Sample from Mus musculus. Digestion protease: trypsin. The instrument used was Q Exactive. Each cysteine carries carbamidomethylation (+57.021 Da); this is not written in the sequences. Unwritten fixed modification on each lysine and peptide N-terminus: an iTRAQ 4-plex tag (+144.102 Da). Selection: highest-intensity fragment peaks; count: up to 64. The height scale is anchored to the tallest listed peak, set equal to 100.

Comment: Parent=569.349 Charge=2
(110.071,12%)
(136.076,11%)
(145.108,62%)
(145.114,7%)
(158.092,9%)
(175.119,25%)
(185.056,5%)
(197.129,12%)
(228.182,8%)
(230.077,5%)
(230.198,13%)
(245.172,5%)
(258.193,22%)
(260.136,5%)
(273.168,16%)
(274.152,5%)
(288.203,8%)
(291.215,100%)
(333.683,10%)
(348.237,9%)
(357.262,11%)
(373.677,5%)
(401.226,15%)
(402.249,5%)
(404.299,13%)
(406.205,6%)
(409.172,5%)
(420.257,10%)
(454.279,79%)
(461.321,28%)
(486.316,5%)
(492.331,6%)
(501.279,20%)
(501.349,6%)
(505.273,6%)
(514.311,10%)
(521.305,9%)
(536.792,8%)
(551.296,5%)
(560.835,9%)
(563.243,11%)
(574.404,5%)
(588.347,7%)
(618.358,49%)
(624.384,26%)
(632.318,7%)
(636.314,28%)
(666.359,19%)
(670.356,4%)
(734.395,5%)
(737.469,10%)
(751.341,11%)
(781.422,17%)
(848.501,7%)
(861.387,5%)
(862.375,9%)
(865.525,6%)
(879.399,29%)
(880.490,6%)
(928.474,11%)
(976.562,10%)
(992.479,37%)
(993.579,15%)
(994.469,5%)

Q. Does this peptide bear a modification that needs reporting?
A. No modifications to list.

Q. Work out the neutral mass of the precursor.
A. Evaluating 2 × (m/z − 1.00728) gives 1136.683 Da.

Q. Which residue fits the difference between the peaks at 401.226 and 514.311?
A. A residue mass of 113.084, that of leucine or isoleucine (L/I), matches the observed gap of 113.085.

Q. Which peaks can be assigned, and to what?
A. y1 +K 291.215, y2 +I 404.299, y3 +G 461.321, y4 +Y 624.384, y5 +L 737.469, y6 +Q 865.525, b1 +Q 273.168, b2 +Q 401.226, b3 +L 514.311, b5 +YG 734.395, y6-NH3 848.501, a1 245.172, a3 486.316, prec-NH3++ 560.835, immonium Y 136.076, whole tag 145.108

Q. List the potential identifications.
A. {"QQLYGIK": 0.99}

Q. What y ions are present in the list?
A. y1, y2, y3, y4, y5 and y6.